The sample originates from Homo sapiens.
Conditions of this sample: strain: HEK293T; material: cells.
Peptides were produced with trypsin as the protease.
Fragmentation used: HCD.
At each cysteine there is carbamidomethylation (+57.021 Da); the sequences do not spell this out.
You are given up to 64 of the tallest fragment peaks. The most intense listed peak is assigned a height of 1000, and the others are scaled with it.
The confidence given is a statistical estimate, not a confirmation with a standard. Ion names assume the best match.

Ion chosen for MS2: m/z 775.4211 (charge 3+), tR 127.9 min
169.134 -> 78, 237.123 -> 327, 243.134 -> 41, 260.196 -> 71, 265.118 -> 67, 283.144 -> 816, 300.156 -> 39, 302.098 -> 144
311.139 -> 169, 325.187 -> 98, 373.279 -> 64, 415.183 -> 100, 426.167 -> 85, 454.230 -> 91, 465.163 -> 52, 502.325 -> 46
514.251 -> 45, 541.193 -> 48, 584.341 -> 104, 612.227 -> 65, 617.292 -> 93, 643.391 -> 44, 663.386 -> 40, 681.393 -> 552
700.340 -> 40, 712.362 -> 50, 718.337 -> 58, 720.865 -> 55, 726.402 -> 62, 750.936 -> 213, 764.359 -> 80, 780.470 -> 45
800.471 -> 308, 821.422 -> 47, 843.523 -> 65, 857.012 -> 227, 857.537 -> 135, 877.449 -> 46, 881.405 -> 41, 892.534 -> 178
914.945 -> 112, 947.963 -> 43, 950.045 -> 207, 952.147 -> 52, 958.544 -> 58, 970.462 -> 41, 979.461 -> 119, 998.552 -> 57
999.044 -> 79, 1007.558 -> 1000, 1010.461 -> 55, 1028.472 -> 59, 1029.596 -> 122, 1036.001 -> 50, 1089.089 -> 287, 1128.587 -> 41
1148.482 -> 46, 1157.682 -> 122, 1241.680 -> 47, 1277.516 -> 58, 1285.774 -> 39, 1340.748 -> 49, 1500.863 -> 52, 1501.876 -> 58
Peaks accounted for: 243.134 is int(LE), 260.196 is y2, 283.144 is a2, 300.156 is int(DAI), 302.098 is int(DDA), 311.139 is b2, 373.279 is y3, 415.183 is int(DDAI), 426.167 is b3, 465.163 is int(YDDA), 502.325 is y4, 541.193 is b4, 612.227 is b5, 643.391 is y11²⁺, 750.936 is y13²⁺, 800.471 is y14²⁺, 843.523 is y7, 857.012 is y15²⁺, 892.534 is y16²⁺, 950.045 is y17²⁺, 958.544 is y8, 998.552 is y18-H2O²⁺, 999.044 is y18-NH3²⁺, 1007.558 is y18²⁺, 1089.089 is y19²⁺, 1157.682 is y10, 1285.774 is y11, 1500.863 is y13, 1501.876 is y13+i
Putative peptide: FYDDAIVSQKKADEVLEILK
Confidence: 99%
Modifications: none
Chemical formula: C106H170N24O34
Monoisotopic mass: 2323.2311 Da
Error: +4.4 ppm
Backbone bonds with an ion: 14 of 19
Protein: U5 small nuclear ribonucleoprotein 200 kDa helicase (SNRNP200, O75643)
Neutral mass: 2323.241 Da
Looks chimeric with: TYPVQEYFLEDCIQM(ox)THFVPPPKDK/4 at m/z 775.37, with 265.118 is b2, 584.341 is y5, 681.393 is y6, 718.337 is b6, 881.405 is b7, 1028.472 is b8